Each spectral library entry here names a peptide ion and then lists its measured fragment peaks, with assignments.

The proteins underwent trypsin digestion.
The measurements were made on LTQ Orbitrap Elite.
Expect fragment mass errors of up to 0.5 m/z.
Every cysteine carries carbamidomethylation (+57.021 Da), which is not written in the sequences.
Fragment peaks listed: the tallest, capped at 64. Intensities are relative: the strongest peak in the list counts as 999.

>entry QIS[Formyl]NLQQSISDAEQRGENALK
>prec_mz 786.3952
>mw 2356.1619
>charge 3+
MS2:
454.2 138 = b_4-NH3,
458.3 93 = y_8(2+),
523.1 89 = y_9(2+),
524.4 73,
558.4 164 = y_10(2+),
566.6 250,
567.4 248,
606.5 76,
611.4 72,
615.9 73 = y_11(2+),
631.3 84 = y_6,
646.8 94,
656.5 66,
659.4 599 = y_12(2+),
669.6 86,
678.8 173,
685.3 74,
687.6 92,
688.6 105,
689.4 114,
694.2 347 = b_6-H2O,
715.8 135 = y_13(2+),
734.8 108,
741.1 73,
746.6 119,
750.4 141,
752.7 96,
755.4 135,
759.5 431 = y_14(2+),
814.9 442,
822.6 68,
823.5 538 = y_15(2+),
863.6 77,
878.9 571,
887.5 597 = y_16(2+),
890.6 68,
898.4 140 = y_8-NH3,
903.7 66,
906.0 94,
919.5 83,
921.3 99,
929.9 132,
944.1 229 = y_17(2+),
948.1 80 = b_17-H2O(2+),
951.5 90,
964.8 66,
1001.1 96 = y_18(2+),
1005.2 144,
1018.7 67,
1022.6 78 = b_9-H2O,
1025.5 66,
1026.9 144,
1032.3 194,
1040.6 389 = b_9 or b_19-H2O(2+),
1049.6 90 = b_19(2+) or y_19-H2O(2+),
1058.7 999 = y_19(2+),
1065.2 92,
1073.6 75,
1097.1 396 = b_20-H2O(2+),
1120.8 90,
1158.7 165,
1224.8 108,
1313.3 68,
1424.8 94
Est. probability: 85%

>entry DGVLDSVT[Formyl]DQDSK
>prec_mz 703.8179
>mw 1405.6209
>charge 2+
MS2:
227.1 110,
234.2 78 = y_2,
272.1 208 = b_3,
302.7 72,
341.2 73,
385.0 171,
395.0 66,
412.3 126,
422.3 76,
460.2 101 = y_4-NH3,
468.1 57,
477.2 117 = y_4,
491.6 95,
496.3 103,
500.3 98 = b_5,
508.3 59,
521.3 90,
531.2 63,
537.8 61,
559.3 127 = a_6 or y_10-H2O(2+),
568.3 222 = y_10(2+),
569.3 112,
587.1 158 = b_6,
588.3 167,
592.3 156 = y_5,
605.1 108,
613.9 235,
623.9 63,
642.4 65,
646.4 82 = y_12(2+),
658.6 58,
661.5 305,
668.3 184 = b_7-H2O,
671.5 135,
677.1 117,
721.3 209 = y_6,
722.1 75,
764.4 59,
786.7 106,
803.7 82,
820.5 507 = y_7,
845.5 63,
850.5 70,
889.4 62 = y_8-H2O,
907.5 799 = y_8,
917.9 70,
934.6 58,
940.1 93,
947.1 72,
969.5 69,
999.0 128,
1004.4 184 = y_9-H2O,
1022.6 999 = y_9,
1058.5 129 = b_10,
1078.5 58,
1083.5 57,
1117.7 199,
1118.5 76,
1135.6 872 = y_10,
1138.1 103,
1155.6 67 = b_11-H2O,
1226.7 66,
1242.3 114,
1287.8 57
Est. probability: 90%